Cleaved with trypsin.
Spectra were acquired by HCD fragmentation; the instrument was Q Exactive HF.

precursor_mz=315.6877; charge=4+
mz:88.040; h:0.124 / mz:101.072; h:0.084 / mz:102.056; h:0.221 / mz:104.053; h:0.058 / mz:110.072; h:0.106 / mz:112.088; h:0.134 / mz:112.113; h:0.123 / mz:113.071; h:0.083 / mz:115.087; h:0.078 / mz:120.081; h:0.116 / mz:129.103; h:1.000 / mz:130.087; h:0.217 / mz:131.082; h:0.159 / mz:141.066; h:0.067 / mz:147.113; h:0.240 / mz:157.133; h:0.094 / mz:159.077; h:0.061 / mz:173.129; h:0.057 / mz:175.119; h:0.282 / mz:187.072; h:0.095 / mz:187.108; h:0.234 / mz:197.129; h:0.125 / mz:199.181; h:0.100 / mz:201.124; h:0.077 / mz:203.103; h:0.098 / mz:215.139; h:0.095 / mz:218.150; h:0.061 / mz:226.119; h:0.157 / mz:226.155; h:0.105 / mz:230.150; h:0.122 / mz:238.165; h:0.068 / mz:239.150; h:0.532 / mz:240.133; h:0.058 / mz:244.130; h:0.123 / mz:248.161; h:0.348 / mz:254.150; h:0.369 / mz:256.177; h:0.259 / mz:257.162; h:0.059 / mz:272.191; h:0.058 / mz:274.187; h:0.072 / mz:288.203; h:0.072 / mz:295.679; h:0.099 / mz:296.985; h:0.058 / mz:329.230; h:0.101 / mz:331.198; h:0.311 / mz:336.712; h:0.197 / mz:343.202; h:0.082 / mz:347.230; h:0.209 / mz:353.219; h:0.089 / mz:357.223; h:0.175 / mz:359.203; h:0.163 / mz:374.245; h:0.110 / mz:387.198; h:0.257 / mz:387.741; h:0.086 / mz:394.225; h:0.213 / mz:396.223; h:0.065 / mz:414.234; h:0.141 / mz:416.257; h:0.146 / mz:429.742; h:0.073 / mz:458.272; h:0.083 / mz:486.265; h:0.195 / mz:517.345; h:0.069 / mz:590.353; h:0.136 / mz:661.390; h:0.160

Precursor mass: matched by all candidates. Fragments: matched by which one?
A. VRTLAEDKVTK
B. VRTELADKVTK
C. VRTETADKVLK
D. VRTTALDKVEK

B
Ion types: b and y; matched: 8 for A, 12 for B, 6 for C and 4 for D.

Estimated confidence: 0.99
Peaks accounted for:
88.040 imm D
102.056 imm E
112.088 imm R-NH3
129.103 y1-H2O
130.087 y1-NH3
147.113 y1
230.150 y2-H2O
238.165 y4++
239.150 b2-NH3
248.161 y2
256.177 b2
295.679 y5++
329.230 a3
331.198 y6++
347.230 y3
357.223 b3
387.198 internal RTE
387.741 y7++
414.234 internal ADKV
458.272 a4
486.265 b4
590.353 y5
661.390 y6